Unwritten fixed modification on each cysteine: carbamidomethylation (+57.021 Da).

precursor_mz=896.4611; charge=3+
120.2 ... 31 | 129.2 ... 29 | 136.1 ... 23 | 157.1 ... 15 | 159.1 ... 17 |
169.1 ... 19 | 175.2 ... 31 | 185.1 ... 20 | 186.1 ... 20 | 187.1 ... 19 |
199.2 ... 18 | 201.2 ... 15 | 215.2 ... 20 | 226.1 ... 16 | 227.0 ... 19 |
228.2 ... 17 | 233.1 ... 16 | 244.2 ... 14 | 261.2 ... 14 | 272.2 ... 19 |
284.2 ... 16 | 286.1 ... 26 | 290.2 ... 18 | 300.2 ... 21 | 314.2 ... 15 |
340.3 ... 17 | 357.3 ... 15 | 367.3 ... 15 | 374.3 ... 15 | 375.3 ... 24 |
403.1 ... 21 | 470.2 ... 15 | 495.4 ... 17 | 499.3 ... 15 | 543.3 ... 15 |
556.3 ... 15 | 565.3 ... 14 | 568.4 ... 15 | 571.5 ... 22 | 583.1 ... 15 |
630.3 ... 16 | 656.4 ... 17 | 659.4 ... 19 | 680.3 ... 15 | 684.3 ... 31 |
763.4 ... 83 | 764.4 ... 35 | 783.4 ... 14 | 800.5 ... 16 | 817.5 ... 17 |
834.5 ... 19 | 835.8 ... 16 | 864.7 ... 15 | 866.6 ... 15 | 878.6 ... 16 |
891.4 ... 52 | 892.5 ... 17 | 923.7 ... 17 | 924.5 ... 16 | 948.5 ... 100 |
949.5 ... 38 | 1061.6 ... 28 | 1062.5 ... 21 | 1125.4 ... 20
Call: MTGLPAIADDSGLAVDVLGGAPGIYSAR
Estimated confidence: 90%
Lower-ranked matches: none found
Modifications: none
Formula: C117H191N31O39S
Error: -0.8 ppm
Intensity explained: 38%
Cleavages seen: 10 of 27
Measured neutral mass: 2686.361 Da
Stretches of unproven order: M1-T2, P5-I7, A8-V17, P22-A27
Assignments: Y immonium = 136.1 | y1-H2O = 157.1 | y1 = 175.2 | b2 = 233.1 | b3 = 290.2 | b4 = 403.1 | a6 = 543.3 | b7 = 684.3 | y7 = 763.4 | y8 = 834.5 | y9 = 891.4 | y9 M+1 = 892.5 | y10 = 948.5 | y10 M+1 = 949.5 | y11 = 1061.6 | y11 M+1 = 1062.5

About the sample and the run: The sample: organism: Salmonella enterica serovar Typhimurium; material: cells; medium: M9CA medium with glucose. enzyme=trypsin. These spectra were measured on Orbitrap Fusion Lumos. MS2 resolution: low (0.5 m/z tolerance).